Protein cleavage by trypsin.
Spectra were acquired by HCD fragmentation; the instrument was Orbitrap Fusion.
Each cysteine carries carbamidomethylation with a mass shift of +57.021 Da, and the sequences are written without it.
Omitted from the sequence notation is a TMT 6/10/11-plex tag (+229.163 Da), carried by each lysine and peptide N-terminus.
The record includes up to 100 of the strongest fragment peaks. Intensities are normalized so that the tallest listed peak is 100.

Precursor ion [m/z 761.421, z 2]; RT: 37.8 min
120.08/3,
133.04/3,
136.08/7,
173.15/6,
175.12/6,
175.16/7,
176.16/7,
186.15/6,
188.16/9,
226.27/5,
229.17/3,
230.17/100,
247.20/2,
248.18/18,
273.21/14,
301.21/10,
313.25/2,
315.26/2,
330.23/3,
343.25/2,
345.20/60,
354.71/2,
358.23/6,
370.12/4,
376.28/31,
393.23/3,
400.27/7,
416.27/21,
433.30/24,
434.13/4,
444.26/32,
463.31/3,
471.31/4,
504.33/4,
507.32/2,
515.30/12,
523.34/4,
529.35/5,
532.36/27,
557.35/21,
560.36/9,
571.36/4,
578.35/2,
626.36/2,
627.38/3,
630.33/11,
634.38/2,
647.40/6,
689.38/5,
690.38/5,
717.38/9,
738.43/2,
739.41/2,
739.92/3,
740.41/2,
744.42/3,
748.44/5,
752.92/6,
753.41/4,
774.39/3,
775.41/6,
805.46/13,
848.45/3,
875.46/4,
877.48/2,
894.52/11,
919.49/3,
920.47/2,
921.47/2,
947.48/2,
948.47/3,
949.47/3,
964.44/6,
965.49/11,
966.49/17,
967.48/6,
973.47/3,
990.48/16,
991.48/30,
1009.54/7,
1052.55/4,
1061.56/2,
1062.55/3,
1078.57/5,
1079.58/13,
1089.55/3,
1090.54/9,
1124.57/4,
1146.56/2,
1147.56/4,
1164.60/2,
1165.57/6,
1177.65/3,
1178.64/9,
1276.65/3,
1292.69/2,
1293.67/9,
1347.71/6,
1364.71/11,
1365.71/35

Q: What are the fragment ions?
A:
- C(cam) immonium, 133.04
- cleaved tag, 230.17
- b1, 345.20
- y1, 376.28
- a2, 416.27
- y2, 433.30
- CGTD internal, 434.13
- b2, 444.26
- a3, 529.35
- y3, 532.36
- b3, 557.35
- y4, 647.40
- a4, 689.38
- b4, 717.38
- y5, 748.44
- b5, 774.39
- y6, 805.46
- y7-H2O, 947.48
- y7-NH3, 948.47
- y7-NH3 isotope, 949.47
- y7, 965.49
- b7, 990.48
- y8-NH3, 1061.56
- y8, 1078.57
- b8, 1089.55
- b9, 1146.56
- y9, 1177.65

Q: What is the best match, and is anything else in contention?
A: DVLCGTDVGK
Chance of being right: 99%
Next best: none

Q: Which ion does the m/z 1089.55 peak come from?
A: The peak at m/z 1089.55 is assigned to b8, which represents the first 8 residues (DVLCGTDV), charge 1+.

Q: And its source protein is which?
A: Transcriptional repressor NF-X1 (NFX1, Q12986), residues 539 to 548.